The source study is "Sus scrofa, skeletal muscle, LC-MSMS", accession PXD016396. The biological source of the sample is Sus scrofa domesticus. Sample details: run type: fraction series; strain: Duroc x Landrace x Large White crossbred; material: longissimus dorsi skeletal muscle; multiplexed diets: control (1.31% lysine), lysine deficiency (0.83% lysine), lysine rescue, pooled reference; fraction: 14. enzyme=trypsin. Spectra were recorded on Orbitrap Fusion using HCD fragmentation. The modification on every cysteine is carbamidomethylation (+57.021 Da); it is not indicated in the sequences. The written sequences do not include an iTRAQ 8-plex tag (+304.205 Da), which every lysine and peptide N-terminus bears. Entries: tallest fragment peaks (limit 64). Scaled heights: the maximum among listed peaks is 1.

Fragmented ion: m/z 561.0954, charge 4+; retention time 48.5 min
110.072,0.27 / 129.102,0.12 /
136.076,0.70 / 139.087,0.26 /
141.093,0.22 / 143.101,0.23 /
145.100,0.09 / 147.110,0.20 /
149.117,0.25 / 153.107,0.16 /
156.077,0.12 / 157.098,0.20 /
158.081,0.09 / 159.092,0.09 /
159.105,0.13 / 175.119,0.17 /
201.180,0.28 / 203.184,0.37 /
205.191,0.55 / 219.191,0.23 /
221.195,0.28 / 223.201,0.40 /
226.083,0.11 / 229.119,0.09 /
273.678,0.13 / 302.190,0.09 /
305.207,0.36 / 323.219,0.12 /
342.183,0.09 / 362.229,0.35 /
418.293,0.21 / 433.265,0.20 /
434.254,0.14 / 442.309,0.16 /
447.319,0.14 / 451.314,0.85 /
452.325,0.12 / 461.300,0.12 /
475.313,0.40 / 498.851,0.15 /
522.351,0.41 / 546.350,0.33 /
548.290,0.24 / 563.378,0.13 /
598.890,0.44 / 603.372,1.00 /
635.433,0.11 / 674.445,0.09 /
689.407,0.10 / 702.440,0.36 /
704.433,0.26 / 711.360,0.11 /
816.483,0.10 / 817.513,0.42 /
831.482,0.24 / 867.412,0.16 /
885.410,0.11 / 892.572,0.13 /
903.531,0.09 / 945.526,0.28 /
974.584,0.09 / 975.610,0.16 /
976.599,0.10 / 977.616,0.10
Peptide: GLAGVENVAELKK isolated at M+1
Confidence in the match: confident
Modified residues: only the fixed ones; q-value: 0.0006
Fragment annotation:
mz,ion
362.229,b1
442.309,y2^2
447.319,a2
451.314,y1
475.313,b2
498.851,y3^2
546.350,b3
598.890,y5^2
603.372,b4
674.445,a5
702.440,b5
831.482,b6
945.526,b7